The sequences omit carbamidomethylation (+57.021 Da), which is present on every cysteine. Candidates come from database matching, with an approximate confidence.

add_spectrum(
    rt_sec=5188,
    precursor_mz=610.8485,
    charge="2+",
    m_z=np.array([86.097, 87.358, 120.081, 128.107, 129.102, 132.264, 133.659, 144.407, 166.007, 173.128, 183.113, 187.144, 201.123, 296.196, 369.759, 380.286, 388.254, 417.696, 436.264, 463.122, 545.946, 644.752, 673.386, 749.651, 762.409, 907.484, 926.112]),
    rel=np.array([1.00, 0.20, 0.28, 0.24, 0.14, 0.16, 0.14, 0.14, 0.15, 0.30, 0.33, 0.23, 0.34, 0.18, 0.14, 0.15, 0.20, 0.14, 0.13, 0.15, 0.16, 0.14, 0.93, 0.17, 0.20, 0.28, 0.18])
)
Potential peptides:
1) VTLSFPSTLQK	highly likely
Mods: none; Monoisotopic mass: 1219.6812 Da; Mass error: +1.0 ppm; Matched intensity: 59%; From protein: Aminopeptidase (NPEPPS, A0A671TTU8); Species: Sparus aurata; Measured neutral mass: 1219.682 Da
Matched peaks:
- 86.097: immonium L/I
- 120.081: immonium F
- 129.102: y1-H2O
- 173.128: a2
- 183.113: b2-H2O
- 201.123: b2
- 296.196: b3-H2O
- 388.254: y3
- 673.386: y6
- 907.484: y8

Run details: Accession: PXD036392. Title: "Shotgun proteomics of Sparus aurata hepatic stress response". The origin of the sample is Sparus aurata. Conditions of this sample: material: liver; trial: overcrowding; time: 54 days. Protein cleavage by trypsin. Run on Q Exactive.